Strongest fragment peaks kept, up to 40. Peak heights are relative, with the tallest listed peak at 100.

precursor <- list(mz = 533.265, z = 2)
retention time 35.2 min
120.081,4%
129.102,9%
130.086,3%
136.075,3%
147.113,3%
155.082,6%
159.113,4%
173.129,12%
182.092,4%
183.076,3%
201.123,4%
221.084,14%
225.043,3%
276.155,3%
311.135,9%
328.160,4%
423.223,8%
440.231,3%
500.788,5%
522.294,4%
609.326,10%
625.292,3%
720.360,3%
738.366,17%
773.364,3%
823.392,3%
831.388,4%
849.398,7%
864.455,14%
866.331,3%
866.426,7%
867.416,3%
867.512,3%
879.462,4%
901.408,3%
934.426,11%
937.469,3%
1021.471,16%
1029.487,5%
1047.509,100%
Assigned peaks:
y1 147.11
y2 276.16
y3 423.22
y4 522.29
y5 609.33
y6 738.37
y7 866.43
y8 937.47
b3 328.16
y1-H2O 129.10
y1-NH3 130.09
y6-H2O 720.36
y7-NH3 849.40
b2-H2O 182.09
b2-NH3 183.08
b3-NH3 311.14
b6-H2O 625.29
b8-H2O 901.41
imm. F 120.08
Suggested sequence: QAQESVFEK
Reliability: 99%
Competing matches: -
Modifications: none
Elemental formula: C46H72N12O17
Monoisotopic mass: 1064.5138 Da
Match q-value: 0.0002
Measured neutral mass: 1064.515 Da

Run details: The sample material stems from Homo sapiens. These are peptides measured without any protease digest. What were the spectra measured on? Orbitrap Ascend.